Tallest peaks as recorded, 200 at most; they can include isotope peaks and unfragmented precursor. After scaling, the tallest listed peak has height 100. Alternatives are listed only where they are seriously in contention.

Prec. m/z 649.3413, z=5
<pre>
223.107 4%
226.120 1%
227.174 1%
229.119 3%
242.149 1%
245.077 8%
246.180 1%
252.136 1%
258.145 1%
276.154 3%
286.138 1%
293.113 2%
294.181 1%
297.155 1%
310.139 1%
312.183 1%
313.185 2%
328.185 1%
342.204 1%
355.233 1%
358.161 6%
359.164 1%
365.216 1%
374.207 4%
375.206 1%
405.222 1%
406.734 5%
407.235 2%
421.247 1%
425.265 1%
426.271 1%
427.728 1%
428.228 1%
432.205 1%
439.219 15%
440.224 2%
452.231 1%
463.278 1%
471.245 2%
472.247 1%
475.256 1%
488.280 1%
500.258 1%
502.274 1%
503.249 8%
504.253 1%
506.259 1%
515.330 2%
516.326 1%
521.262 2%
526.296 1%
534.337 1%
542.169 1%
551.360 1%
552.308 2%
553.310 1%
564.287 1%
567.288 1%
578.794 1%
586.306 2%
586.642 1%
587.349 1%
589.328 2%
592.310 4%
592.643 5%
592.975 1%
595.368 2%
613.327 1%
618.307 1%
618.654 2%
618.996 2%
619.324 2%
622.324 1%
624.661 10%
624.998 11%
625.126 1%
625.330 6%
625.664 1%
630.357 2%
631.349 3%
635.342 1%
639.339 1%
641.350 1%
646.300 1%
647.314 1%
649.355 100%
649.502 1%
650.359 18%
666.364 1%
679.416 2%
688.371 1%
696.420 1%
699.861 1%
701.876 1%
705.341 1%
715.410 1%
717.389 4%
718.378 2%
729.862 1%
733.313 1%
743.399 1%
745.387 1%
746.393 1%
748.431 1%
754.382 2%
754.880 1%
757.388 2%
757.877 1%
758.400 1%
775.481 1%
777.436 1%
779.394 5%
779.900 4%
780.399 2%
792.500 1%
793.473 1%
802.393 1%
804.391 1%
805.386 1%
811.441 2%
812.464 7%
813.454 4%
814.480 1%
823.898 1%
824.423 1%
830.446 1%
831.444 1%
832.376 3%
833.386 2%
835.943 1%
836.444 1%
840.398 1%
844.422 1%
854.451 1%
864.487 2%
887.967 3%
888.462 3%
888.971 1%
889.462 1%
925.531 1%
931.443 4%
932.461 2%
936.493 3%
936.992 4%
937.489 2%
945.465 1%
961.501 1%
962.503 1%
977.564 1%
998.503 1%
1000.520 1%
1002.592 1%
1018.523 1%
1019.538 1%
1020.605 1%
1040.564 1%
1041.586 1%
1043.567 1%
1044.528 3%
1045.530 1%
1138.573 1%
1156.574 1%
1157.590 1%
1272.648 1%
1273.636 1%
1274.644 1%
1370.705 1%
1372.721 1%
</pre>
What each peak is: y5 at 515.330; y6 at 630.357; y7 at 717.389; y8 at 854.451; y8++ at 427.728; y9++ at 471.245; y10 at 998.503; y12 at 1156.574; y12++ at 578.794; y13++ at 635.342; y14 at 1370.705; y15++ at 754.382; y18++ at 887.967; y18+++ at 592.310; y19++ at 936.493; y19+++ at 624.661; b5 at 646.300; b6 at 832.376; b7 at 931.443; b8 at 1044.528; b10 at 1272.648; b16++ at 936.992; y6-NH3 at 613.327; y8-H2O at 836.444; y12-H2O at 1138.573; y15-H2O++ at 745.387; y17-H2O++ at 830.446; a5 at 618.307; int. PPG at 252.136; int. VPP at 294.181; int. IDV at 328.185; int. LID at 342.204; int. PPGL at 365.216; int. PGLH at 405.222; int. FFH at 432.205; int. PPGLH at 502.274; y8++ isotope at 428.228; y18+++ isotope at 592.643; y18+++ 2nd isotope at 592.975; y19+++ isotope at 624.998; y19+++ 2nd isotope at 625.330; y19+++ 3rd isotope at 625.664; y15++ isotope at 754.880; b6 isotope at 833.386; y18++ isotope at 888.462; y18++ 2nd isotope at 888.971; b16++ isotope at 937.489; b8 isotope at 1045.530
Peptide: VDFFHWVLIDVPPGLHTISAGSHSDGVIAR
Reliability: 0.99
Could also be: none
Calculated mass: 3241.6673 Da; Intensity explained: 24%; Bonds covered: 17 of 29; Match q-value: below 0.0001; Protein: Phospholipid-binding protein (ybhB, Q1LRC1); Residues: 81-110; Taxon: Cupriavidus metallidurans; Neutral mass: 3241.670 Da; Order not fixed by the main ion series: V1-H5, I9-D10, P13-L15, S19-A20, G26-R30

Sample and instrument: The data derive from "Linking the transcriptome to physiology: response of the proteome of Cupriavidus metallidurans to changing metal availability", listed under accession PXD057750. The sample originates from Cupriavidus metallidurans CH34. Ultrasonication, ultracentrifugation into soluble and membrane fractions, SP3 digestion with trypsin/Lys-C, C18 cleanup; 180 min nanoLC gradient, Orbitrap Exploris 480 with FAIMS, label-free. Conditions of this sample: medium: Tris-buffered mineral salt medium with sodium gluconate. Digestion: trypsin. Instrument: Orbitrap Exploris 480; fragmentation: HCD.